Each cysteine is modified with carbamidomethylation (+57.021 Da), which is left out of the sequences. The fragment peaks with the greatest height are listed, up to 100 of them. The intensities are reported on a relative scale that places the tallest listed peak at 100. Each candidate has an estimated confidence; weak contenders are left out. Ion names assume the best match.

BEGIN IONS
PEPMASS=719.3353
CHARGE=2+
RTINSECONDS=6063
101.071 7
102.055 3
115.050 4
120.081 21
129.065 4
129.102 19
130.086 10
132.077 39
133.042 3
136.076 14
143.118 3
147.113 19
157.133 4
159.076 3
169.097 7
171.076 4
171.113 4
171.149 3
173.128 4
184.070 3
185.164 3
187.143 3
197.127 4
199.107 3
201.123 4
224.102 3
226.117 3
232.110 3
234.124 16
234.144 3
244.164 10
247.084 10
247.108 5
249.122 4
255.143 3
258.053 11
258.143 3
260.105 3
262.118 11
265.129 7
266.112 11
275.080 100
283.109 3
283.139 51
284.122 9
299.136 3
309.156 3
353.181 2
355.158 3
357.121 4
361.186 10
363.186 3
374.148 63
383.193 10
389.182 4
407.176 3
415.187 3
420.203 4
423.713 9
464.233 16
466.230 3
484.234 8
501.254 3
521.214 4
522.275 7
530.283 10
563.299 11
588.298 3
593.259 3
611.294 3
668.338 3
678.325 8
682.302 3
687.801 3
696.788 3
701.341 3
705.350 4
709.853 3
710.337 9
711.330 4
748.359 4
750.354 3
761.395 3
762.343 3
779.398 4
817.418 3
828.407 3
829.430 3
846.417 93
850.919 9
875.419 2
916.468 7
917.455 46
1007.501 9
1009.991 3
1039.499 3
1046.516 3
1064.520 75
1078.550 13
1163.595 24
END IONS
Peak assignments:
y1 +K: 147.113
y3 +SE: 363.186
y4 +T: 464.233
y5 +V: 563.299
y6 +D: 678.325
y8 +PA: 846.417
y8(2+): 423.713
y9 +A: 917.455
y10 +F: 1064.520
y11 +V: 1163.595
b2 +NC: 275.080
b3 +V: 374.148
b4 +F: 521.214
y1-18: 129.102
y1-17: 130.086
y2-18: 258.143
y8-18: 828.407
y10-18: 1046.516
b2-17: 258.053
b3-17: 357.121
a2: 247.084
p-18(2+): 710.337
int. AP: 169.097
int. VT-28: 173.128
int. VT: 201.123
int. CV-28: 232.110
int. CV: 260.105
int. PAD: 284.122
int. APAD: 355.158
int. PADV: 383.193
int. CVF: 407.176
imm. E: 102.055
imm. F: 120.081
imm. C(cam): 133.042
Peptide: NCVFAPADVTSEK (almost certain)
Mods: only the fixed ones
Theoretical neutral mass: 1436.6606 Da
Precursor mass error: -3.2 ppm
Cleavages seen: 9 of 12
From protein: 3-hydroxyacyl-CoA dehydrogenase type-2 (HSD17B10, Q99714)
Location: 57-69
Organism: Homo sapiens

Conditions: The origin of the sample is Homo sapiens. The sample: material: colorectal tissue, microdissected cells (FFPE); clinical group: normal mucosa. Precursors were fragmented using HCD.